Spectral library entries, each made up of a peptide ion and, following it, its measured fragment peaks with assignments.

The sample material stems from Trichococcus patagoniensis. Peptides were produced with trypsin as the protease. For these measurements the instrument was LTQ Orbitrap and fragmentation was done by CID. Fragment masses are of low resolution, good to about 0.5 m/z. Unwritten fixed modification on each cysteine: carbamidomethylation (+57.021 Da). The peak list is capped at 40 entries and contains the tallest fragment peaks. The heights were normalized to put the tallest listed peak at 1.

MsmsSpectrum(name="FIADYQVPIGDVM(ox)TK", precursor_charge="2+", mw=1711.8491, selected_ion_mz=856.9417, msms={
    390.82: 0.03,
    497.15: 0.02,
    576.85: 0.03,
    609.41: 0.02,
    610.05: (0.04, "b5"),
    638.35: 0.03,
    666.15: (0.07, "y6"),
    724.03: 0.07,
    738.06: (0.13, "b6"),
    764.58: 0.04,
    792.24: 0.03,
    794.39: 0.03,
    797.50: 0.03,
    809.10: 0.03,
    812.22: 0.09,
    816.91: 0.02,
    818.84: 0.07,
    820.14: (0.03, "b7-NH3"),
    824.98: 0.03,
    836.44: 0.04,
    837.20: (0.49, "b7"),
    840.49: 0.02,
    842.28: 0.03,
    876.21: (1.00, "y8"),
    911.18: 0.03,
    936.43: 0.05,
    974.62: 0.03,
    975.26: (0.27, "y9"),
    1047.35: (0.04, "b9"),
    1054.08: 0.03,
    1055.86: 0.08,
    1086.28: 0.03,
    1103.01: 0.06,
    1219.62: 0.03,
    1266.43: (0.06, "y11"),
    1300.37: (0.03, "b12-H2O"),
    1381.58: (0.02, "y12"),
    1434.35: 0.02,
    1452.43: (0.06, "y13"),
    1566.30: 0.03
})
P(correct): 0.99

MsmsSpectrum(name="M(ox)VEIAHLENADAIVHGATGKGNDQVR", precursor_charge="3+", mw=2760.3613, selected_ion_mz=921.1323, msms={
    620.51: 0.07,
    655.65: (0.03, "b12 2+"),
    669.60: (0.04, "y13 2+"),
    688.27: 0.03,
    697.17: (0.03, "b6"),
    734.86: 0.03,
    761.86: 0.07,
    777.32: 0.04,
    810.22: (0.05, "b7"),
    826.93: 0.04,
    830.59: 0.04,
    833.43: 0.03,
    839.05: 0.07,
    884.98: 0.04,
    891.10: 0.04,
    894.26: (0.13, "b17 2+"),
    899.40: 0.07,
    900.08: 1.00,
    911.84: (0.05, "y18 2+"),
    912.63: 0.03,
    967.65: 0.04,
    974.19: (0.04, "y9"),
    976.67: (0.12, "y19 2+"),
    1032.87: (0.09, "y20 2+"),
    1033.55: 0.09,
    1101.44: (0.17, "y21 2+"),
    1102.19: (0.24, "y11"),
    1103.46: 0.04,
    1137.14: (0.20, "y22 2+"),
    1138.20: 0.05,
    1180.34: (0.07, "b23 2+"),
    1181.05: 0.07,
    1193.86: (0.11, "y23 2+"),
    1239.37: (0.11, "y12 or b11"),
    1240.52: 0.04,
    1258.78: 0.07,
    1310.51: (0.03, "b12"),
    1424.17: 0.04,
    1522.50: 0.06,
    1523.58: 0.04
})
P(correct): 0.99